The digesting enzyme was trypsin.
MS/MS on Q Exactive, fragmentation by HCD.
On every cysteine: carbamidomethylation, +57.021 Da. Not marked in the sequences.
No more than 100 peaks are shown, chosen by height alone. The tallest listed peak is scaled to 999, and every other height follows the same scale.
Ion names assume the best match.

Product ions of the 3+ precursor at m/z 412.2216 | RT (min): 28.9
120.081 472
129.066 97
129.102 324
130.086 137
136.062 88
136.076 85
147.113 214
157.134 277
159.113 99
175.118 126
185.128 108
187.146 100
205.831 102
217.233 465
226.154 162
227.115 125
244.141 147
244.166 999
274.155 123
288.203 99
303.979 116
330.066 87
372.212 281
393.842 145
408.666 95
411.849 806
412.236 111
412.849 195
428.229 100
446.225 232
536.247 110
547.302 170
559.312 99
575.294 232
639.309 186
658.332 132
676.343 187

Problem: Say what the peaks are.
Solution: y2 at 244.166 | immonium F at 120.081 | y1-H2O at 129.102 | y4 at 446.225 | b5 at 575.294 | y1 at 147.113 | b6 at 676.343 | a5 at 547.302 | y2-H2O at 226.154 | b2 at 244.141 | y1-NH3 at 130.086 | b6-H2O at 658.332 | b2-NH3 at 227.115 | b4 at 428.229 | y5 at 559.312

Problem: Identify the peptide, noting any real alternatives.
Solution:
- SRPSFTISDPK - 99%

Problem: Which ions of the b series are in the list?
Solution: b2, b4, b5 and b6.

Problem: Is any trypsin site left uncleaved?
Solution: Count: 0.

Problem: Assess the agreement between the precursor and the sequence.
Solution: Calculated m/z 412.2191 implies an error of +6.2 ppm.

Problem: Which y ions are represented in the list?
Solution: y1, y2, y4 and y5.